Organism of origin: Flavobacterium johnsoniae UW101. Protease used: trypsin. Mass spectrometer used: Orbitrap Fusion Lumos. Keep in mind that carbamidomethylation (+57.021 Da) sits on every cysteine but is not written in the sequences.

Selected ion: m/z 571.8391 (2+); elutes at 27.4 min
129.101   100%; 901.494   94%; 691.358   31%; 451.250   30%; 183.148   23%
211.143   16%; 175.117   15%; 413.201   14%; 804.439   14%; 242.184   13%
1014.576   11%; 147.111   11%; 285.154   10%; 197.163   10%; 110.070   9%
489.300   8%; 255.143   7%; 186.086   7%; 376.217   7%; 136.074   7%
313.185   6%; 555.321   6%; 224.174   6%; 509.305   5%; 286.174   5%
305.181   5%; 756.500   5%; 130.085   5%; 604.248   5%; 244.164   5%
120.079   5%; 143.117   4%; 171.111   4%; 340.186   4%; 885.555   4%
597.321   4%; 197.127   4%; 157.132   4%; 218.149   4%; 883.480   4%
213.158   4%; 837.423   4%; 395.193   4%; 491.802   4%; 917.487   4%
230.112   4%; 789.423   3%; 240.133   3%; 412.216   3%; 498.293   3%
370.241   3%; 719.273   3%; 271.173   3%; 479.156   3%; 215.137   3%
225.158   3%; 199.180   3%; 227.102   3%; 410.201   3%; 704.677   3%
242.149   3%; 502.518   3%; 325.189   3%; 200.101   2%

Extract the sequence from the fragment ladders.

The precursor ion at m/z 571.8391 carries charge 2+, so its neutral mass is 1141.664 Da.

Reading the y ions from the C-terminus, with water plus a proton (19.018) as the start:
y1 147.111: +128.093 = K
y2 218.149: +71.038 = A
y3 305.181: +87.032 = S
y4 376.217: +71.036 = A
y5 489.300: +113.083 = L/I
y7 691.358: +202.058 = tentatively A + M, or D + S, order unknown
y8 804.439: +113.081 = L/I
y9 901.494: +97.055 = P
y10 1014.576: +113.082 = L/I
Last y ion to MH+: 128.09 = K

Combined: KLPL<202.058>LASAK. These steps give only the mass of each gap. Each L may be isoleucine.

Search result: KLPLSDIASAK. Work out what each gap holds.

202.058 = SD (calculated 202.059)
The whole peptide comes to 1141.671 Da, against 1141.664 measured.

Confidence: very high, 99%
Identified fragments:
129.101 y1-H2O
130.085 y1-NH3
147.111 y1
183.148 int LP-CO
211.143 int LP
218.149 y2
224.174 b2-H2O
225.158 b2-NH3
230.112 int ASA
242.184 b2
305.181 y3
376.217 y4
413.201 int PLSD
451.250 y9++
489.300 y5
597.321 int PLSDIA
691.358 y7
804.439 y8
883.480 y9-H2O
901.494 y9
1014.576 y10